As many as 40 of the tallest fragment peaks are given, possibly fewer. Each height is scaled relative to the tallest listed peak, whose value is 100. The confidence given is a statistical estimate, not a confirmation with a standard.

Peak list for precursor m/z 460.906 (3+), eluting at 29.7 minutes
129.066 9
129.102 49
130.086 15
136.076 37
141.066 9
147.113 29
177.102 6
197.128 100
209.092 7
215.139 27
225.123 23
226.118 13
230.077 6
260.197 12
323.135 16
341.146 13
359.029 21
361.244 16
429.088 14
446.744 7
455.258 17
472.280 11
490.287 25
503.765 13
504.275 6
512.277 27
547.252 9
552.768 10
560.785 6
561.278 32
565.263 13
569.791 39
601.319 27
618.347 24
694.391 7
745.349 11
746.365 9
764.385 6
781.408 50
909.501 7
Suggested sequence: ELDNKYQETLK
Certainty: 99%
Theoretical neutral mass: 1379.6933 Da
Share of listed intensity explained: 66%
Cleavages seen: 9 of 10
Source protein: Inhibitor of growth protein 2 (ING2, Q9H160)
Organism: Homo sapiens
Neutral mass: 1379.696 Da
Order not shown by the fragments: E1-L2
Fragment matches: 129.102 = y1-18 | 130.086 = y1-17 | 136.076 = imm Y | 147.113 = y1 | 215.139 = a2 | 225.123 = b2-18 | 230.077 = internal DN | 260.197 = y2 | 361.244 = y3 | 446.744 = y7-17^2+ | 455.258 = y7^2+ | 472.280 = y4-18 | 490.287 = y4 | 503.765 = y8-17^2+ | 512.277 = y8^2+ | 560.785 = y9-18^2+ | 561.278 = y9-17^2+ | 569.791 = y9^2+ | 601.319 = y5-17 | 618.347 = y5 | 745.349 = b6-18 | 764.385 = y6-17 | 781.408 = y6 | 909.501 = y7

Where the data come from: The sample was sourced from Homo sapiens. Proteins were proteolysed with trypsin. Frag. method: HCD.